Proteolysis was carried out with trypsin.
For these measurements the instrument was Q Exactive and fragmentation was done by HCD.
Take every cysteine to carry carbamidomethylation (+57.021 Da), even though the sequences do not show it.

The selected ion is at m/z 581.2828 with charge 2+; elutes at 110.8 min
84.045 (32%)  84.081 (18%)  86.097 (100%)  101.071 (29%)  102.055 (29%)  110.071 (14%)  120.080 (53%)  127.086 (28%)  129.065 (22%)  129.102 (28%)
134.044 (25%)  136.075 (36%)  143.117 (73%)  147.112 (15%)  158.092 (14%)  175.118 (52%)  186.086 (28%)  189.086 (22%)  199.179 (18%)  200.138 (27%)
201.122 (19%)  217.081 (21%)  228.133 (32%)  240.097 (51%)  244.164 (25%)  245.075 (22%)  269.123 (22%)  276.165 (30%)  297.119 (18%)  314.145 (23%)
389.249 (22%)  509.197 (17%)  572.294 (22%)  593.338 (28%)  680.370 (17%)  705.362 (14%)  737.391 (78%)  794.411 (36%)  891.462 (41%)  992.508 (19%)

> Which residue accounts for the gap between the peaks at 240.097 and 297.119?
The spacing of 57.022 matches glycine (G), whose residue mass is 57.021.

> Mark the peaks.
84.045 a1, 86.097 imm. L/I, 101.071 imm. Q, 120.080 imm. F, 158.092 y1-NH3, 175.118 y1, 186.086 int(QG), 240.097 b2, 269.123 a3, 276.165 y2, 297.119 b3, 314.145 int(QGQ), 389.249 y3, 593.338 y5, 680.370 y6, 737.391 y7

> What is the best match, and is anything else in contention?
(pyro)-QQGQGSGFITR, probability 99%

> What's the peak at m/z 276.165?
You are looking at y2 at m/z 276.165, which corresponds to the last 2 residues (TR), charge 1+.